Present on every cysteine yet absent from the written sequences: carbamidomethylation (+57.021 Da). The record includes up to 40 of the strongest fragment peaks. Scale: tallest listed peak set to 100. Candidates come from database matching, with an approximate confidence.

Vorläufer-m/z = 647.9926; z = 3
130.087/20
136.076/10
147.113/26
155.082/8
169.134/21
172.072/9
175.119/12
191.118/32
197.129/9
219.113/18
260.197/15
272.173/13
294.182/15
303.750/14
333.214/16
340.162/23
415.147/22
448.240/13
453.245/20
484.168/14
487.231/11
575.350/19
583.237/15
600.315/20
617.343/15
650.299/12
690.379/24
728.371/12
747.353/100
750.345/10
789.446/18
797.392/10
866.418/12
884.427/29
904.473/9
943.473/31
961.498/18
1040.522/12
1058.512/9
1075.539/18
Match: IPNQFQSSPPVPSDDSVK
Chance of being right: 0.99
Modifications: none | Monoisotopic mass: 1940.9480 Da | Share of listed intensity explained: 59% | Backbone bonds with an ion: 11 of 17 | Protein match: Heme-binding protein 1 (HEBP1, A0A9L0RVR8) | Residues: 152-169 | Species: Equus caballus | Residues whose order the peaks leave open: I1-P2, N3-Q4, P10-V11, S13-D14, S16-V17
Assigned peaks:
130.087/20 "y(1)-NH3"
136.076/10 "n/a"
147.113/26 "y(1)"
155.082/8 "n/a"
169.134/21 "internal PV-CO"
172.072/9 "n/a"
175.119/12 "n/a"
191.118/32 "n/a"
197.129/9 "internal PV"
219.113/18 "n/a"
260.197/15 "n/a"
272.173/13 "n/a"
294.182/15 "internal PPV"
303.750/14 "n/a"
333.214/16 "y(3)"
340.162/23 "internal PNQ"
415.147/22 "internal PSDD"
448.240/13 "y(4)"
453.245/20 "b(4)"
484.168/14 "n/a"
487.231/11 "internal PNQF"
575.350/19 "n/a"
583.237/15 "n/a"
600.315/20 "b(5)"
617.343/15 "n/a"
650.299/12 "y(6)"
690.379/24 "n/a"
728.371/12 "b(6)"
747.353/100 "y(7)"
750.345/10 "n/a"
789.446/18 "n/a"
797.392/10 "b(7)-H2O"
866.418/12 "y(16)(2+)"
884.427/29 "b(8)-H2O"
904.473/9 "n/a"
943.473/31 "y(9)"
961.498/18 "n/a"
1040.522/12 "y(10)"
1058.512/9 "n/a"
1075.539/18 "n/a"

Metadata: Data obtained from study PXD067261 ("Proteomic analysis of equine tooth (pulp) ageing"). Sample species: Equus caballus. The enzyme used for digestion was trypsin. Instrument for these spectra: Q Exactive HF.